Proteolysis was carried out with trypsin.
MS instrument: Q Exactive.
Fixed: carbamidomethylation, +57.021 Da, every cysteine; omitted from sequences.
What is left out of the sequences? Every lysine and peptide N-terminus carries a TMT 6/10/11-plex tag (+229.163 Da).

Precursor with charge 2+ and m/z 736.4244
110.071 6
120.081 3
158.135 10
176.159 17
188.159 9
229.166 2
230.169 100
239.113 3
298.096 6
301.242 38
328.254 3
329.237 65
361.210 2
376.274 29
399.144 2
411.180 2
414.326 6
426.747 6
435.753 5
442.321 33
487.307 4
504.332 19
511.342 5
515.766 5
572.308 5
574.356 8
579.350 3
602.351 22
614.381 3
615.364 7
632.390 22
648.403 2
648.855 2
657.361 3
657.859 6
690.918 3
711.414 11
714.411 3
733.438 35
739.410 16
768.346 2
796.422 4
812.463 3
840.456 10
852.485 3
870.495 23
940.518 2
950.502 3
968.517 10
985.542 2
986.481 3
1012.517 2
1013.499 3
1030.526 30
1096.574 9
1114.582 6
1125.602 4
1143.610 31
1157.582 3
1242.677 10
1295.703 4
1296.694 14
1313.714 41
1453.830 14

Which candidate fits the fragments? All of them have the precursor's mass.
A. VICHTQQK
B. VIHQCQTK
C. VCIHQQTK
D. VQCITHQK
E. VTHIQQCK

VICHTQQK, option A. Matched b and y ions stand at 17 for A, 8 for B, 10 for C, 7 for D and 5 for E.

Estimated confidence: very high
Fragment ions: imm. H = 110.07; cleaved tag = 230.17; HT internal = 239.11; CH internal = 298.10; a1 = 301.24; b1 = 329.24; y1 = 376.27; CHT internal = 399.14; ICH internal = 411.18; a2 = 414.33; y5-H2O(2+) = 426.75; y5(2+) = 435.75; b2 = 442.32; y2-NH3 = 487.31; y2 = 504.33; y6(2+) = 515.77; y7(2+) = 572.31; a3 = 574.36; b3 = 602.35; y3-H2O = 614.38; y3-NH3 = 615.36; y3 = 632.39; a4 = 711.41; y4 = 733.44; b4 = 739.41; a5 = 812.46; b5 = 840.46; y5-H2O = 852.49; y5 = 870.50; a6 = 940.52; b6-H2O = 950.50; b6 = 968.52; y6-H2O = 1012.52; y6-NH3 = 1013.50; y6 = 1030.53; b7 = 1096.57; y7-H2O = 1125.60; y7 = 1143.61